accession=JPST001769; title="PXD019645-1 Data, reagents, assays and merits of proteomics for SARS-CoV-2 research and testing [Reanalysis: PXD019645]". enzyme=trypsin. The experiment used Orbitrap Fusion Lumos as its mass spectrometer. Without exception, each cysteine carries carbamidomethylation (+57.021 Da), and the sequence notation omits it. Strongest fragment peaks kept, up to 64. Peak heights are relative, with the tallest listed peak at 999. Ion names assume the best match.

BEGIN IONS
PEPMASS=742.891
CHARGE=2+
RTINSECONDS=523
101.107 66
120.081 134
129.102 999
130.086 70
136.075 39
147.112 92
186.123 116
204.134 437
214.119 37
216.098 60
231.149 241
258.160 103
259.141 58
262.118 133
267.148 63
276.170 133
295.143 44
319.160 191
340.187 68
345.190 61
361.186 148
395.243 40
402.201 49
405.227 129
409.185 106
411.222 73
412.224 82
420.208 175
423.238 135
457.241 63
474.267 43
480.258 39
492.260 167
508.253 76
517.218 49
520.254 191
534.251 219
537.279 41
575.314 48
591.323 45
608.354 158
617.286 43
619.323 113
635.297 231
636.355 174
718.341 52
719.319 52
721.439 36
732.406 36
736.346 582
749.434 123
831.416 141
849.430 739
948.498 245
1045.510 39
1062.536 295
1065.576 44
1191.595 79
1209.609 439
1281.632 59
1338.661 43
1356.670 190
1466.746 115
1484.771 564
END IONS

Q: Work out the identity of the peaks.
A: 101.107 = a1, 120.081 = F immonium, 129.102 = y1-H2O, 130.086 = y1-NH3, 147.112 = y1, 186.123 = y2-H2O, 204.134 = y2, 214.119 = int. NV, 216.098 = int. TN, 258.160 = b2-H2O, 259.141 = b2-NH3, 262.118 = int. FN, 267.148 = int. FF-CO, 276.170 = b2, 295.143 = int. FF, 319.160 = y3, 361.186 = int. FNV, 395.243 = a3, 402.201 = y4-H2O, 405.227 = b3-H2O, 409.185 = int. FFN, 420.208 = y4, 423.238 = b3, 474.267 = int. FNVL, 508.253 = int. FFNV, 520.254 = b4-NH3, 534.251 = y5, 537.279 = b4, 608.354 = a5, 617.286 = y6-H2O, 619.323 = b5-NH3, 635.297 = y6, 636.355 = b5, 718.341 = y7-H2O, 719.319 = y7-NH3, 721.439 = a6, 732.406 = b6-NH3, 736.346 = y7, 749.434 = b6, 831.416 = y8-H2O, 849.430 = y8, 948.498 = y9, 1045.510 = y10-NH3, 1062.536 = y10, 1065.576 = b9, 1191.595 = y11-H2O, 1209.609 = y11, 1281.632 = b11, 1338.661 = b12, 1356.670 = y12, 1484.771 = precursor

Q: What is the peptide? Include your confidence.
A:
- KFFNVLTTNTDGK (0.99)